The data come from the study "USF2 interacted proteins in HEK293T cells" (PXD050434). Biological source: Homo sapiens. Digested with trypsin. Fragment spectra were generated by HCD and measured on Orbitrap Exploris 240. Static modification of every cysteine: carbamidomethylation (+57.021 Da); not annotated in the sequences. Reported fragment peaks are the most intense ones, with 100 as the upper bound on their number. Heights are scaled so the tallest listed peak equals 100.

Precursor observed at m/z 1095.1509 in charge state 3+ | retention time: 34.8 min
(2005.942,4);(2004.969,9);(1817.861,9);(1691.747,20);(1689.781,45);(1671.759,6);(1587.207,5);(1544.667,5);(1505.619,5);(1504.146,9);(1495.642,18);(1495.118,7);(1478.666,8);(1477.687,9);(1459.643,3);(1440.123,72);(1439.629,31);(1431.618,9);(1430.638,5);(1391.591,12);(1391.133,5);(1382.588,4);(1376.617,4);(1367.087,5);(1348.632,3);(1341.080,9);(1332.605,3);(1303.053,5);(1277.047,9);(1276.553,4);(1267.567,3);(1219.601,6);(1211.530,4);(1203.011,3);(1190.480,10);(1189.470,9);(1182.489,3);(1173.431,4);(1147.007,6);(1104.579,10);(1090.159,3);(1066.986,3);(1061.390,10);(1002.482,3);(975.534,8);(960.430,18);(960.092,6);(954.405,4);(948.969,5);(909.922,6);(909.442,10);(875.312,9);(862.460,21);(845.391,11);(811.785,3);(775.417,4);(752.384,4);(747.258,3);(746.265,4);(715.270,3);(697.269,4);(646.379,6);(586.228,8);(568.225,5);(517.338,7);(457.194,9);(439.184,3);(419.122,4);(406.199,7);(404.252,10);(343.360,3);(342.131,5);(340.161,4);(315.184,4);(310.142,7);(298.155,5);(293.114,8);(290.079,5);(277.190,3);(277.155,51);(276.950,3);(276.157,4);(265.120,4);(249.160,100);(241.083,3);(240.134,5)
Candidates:
1. IYEPTEEECEWKPDEEDEISEELKEK 0.99
Modifications: only the fixed ones
Chemical formula: C141H211N31O57S
Calculated mass: 3282.4286 Da
Mass error: +0.7 ppm
Share of listed intensity explained: 72%
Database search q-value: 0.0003
Protein's organism: Homo sapiens
Measured neutral mass: 3282.431 Da
Cleavage: one end was not made by the enzyme
Residues the ladder does not order: I1-Y2, P4-E7, E25-K26
Ions assigned: 249.160 a(2), 265.120 internal YE-CO, 276.157 y(2), 277.155 b(2), 290.079 internal EC, 293.114 internal YE, 315.184 y(5)-NH3++, 342.131 internal PDE, 404.252 y(3), 406.199 b(3), 419.122 internal EEC, 457.194 internal EPTE, 517.338 y(4), 646.379 y(5), 746.265 internal PTEEEC, 775.417 y(6), 845.391 y(14)++, 862.460 y(7), 909.442 y(15)++, 960.092 y(23)+++, 960.430 y(23)+++ 13C, 975.534 y(8), 1002.482 y(16)++, 1066.986 y(17)++, 1104.579 y(9), 1147.007 y(18)++, 1203.011 y(19)-NH3++, 1211.530 y(19)++, 1219.601 y(10), 1348.632 y(11), 1382.588 y(22)-NH3++, 1430.638 y(23)-H2O++, 1431.618 b(23)-H2O++, 1439.629 y(23)++, 1440.123 y(23)++ 13C, 1477.687 y(12), 1495.118 y(24)-H2O++, 1495.642 b(24)-H2O++, 1504.146 y(24)++, 1671.759 y(14)-H2O, 1689.781 y(14), 1691.747 b(13), 1817.861 y(15)